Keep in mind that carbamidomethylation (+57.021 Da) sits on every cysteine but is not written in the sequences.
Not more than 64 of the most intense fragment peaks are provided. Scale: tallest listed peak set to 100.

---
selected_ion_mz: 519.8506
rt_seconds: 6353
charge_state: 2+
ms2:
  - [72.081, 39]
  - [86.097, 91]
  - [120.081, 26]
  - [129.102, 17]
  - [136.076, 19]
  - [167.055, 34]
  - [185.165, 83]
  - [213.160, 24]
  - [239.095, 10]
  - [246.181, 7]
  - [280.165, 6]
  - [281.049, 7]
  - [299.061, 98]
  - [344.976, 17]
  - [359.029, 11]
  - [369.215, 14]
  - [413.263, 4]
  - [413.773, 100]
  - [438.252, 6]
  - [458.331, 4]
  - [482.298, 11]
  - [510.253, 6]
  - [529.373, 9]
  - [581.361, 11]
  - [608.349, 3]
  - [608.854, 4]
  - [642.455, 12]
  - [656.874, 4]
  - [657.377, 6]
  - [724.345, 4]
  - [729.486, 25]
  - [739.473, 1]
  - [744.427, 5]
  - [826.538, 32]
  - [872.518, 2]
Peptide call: VIPSIAIVVK
Probability: 0.99
Lower-ranked matches: none close
PTMs: none; Chemical formula: C50H91N11O12; Backbone bonds with an ion: 6 of 9; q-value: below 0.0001; Source protein: Thioredoxin domain-containing protein 9 (txdc-9, Q11183); Protein's organism: Caenorhabditis elegans; Order not shown by the fragments: V1-I2, I7-V8, V9-K10
Marked peaks: 246.181 is y2 | 458.331 is y4 | 529.373 is y5 | 642.455 is y6 | 729.486 is y7 | 826.538 is y8 | 413.773 is y8²⁺ | 213.160 is b2 | 581.361 is b6 | 129.102 is y1-H2O | 185.165 is a2 | 369.215 is int(PSIA) | 482.298 is int(PSIAI) | 72.081 is V immonium | 86.097 is L/I immonium

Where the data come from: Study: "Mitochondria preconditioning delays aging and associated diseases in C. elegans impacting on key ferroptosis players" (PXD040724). Source species: Caenorhabditis elegans. Sample conditions: material: whole worms; extract: tryptic digest of worm lysate. The digest was prepared with trypsin. Instrument used: Q Exactive.